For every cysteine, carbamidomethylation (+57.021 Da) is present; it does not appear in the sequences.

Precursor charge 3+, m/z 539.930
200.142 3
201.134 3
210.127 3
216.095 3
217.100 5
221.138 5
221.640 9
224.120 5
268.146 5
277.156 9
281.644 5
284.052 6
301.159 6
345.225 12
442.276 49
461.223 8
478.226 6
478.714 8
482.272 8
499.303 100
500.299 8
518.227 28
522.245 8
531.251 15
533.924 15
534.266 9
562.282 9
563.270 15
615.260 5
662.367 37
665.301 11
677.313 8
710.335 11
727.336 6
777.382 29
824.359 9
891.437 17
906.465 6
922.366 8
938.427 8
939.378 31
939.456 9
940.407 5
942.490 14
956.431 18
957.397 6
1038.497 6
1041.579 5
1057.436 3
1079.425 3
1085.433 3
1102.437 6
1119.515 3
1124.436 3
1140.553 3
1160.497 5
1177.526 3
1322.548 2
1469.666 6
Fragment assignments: y3 +GLR 345.225 | y4 +P 442.276 | y4 2+ 221.640 | y5 +G 499.303 | y6 +Y 662.367 | y7 +D 777.382 | y8 +N 891.437 | y9 +F 1038.497 | b8 956.431 | b8 2+ 478.714 | y5-NH3 482.272 | b2-H2O 210.127 | b4-H2O 461.223 | b5-H2O 562.282 | b5-H2O 2+ 281.644 | b6-NH3 710.335 | b7-NH3 824.359 | b8-H2O 938.427 | b8-NH3 939.378 | b9-NH3 1102.437 | a2 200.142 | p-H2O 3+ 533.924 | p-NH3 3+ 534.266
Best candidate: QVNHTFNDYGPGLR
Posterior probability: 99%
Other candidates: none
Chemical formula: C71H104N22O22
Theoretical neutral mass: 1616.7696 Da
Explained intensity: 63%
Cleavages seen: 7 of 13
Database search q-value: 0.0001
Protein: F-box protein 2 (fbxo2, A0A060Y9Y2)
Residues: 132-145
Species: Oncorhynchus mykiss
Precursor neutral mass: 1616.768 Da
Residues the ladder does not order: Q1-T5, G12-R14

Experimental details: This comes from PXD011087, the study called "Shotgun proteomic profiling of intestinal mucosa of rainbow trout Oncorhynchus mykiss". Organism of origin: Oncorhynchus mykiss. Posterior intestinal mucosa scraped, pooled from 3 fish, lysed in urea/thiourea/CHAPS buffer, FASP digestion with trypsin/Lys-C, iRT peptides spiked; microflow C18 LC on TripleTOF 5600+, information-dependent acquisition (Top-40) for library, SWATH for quantification. enzyme=trypsin. Recorded on TripleTOF 5600.